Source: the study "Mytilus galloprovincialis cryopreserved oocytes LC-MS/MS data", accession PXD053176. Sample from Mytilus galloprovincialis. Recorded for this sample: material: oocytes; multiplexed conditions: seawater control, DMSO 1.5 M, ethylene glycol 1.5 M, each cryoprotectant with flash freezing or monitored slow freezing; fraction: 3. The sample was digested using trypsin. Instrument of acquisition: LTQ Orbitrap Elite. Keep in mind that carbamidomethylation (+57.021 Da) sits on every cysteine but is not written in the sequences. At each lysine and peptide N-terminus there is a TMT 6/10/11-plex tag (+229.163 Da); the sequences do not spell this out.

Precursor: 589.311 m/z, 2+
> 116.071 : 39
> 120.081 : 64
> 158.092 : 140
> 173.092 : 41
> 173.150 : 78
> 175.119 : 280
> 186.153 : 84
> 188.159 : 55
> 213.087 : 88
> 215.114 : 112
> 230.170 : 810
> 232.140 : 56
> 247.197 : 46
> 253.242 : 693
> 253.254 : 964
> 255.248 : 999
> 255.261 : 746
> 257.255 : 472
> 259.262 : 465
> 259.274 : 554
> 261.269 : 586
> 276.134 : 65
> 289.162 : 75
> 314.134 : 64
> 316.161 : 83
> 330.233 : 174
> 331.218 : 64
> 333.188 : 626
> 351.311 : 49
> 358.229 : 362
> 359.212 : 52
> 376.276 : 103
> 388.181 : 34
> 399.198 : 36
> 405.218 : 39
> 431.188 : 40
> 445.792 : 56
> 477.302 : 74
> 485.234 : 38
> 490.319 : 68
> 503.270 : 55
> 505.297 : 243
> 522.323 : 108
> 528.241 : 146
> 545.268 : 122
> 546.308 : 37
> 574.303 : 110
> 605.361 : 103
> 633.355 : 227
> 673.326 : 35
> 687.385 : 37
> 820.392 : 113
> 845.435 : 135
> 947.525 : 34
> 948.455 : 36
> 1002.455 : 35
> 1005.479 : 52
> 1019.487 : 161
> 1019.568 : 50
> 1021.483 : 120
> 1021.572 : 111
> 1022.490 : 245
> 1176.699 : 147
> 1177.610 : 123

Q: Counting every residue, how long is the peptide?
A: Length: 8 residues.

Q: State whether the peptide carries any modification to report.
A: No, none to report.

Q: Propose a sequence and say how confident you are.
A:
#1 QFQPDTGR 99%

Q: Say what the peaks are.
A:
mz,ion
230.17,cleaved tag
333.19,y3
358.23,b1
175.12,y1
505.30,b2
633.36,b3
330.23,a1
528.24,y5-17
158.09,y1-17
845.44,b5
1177.61,precursor
545.27,y5
820.39,y7
215.11,y2-17
605.36,a3
316.16,y3-17
477.30,a2
120.08,imm F
314.13,int(PDT)
232.14,y2
431.19,y4-17
673.33,y6

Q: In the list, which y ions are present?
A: y1, y2, y3, y5, y6 and y7.

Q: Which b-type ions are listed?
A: b1, b2, b3 and b5.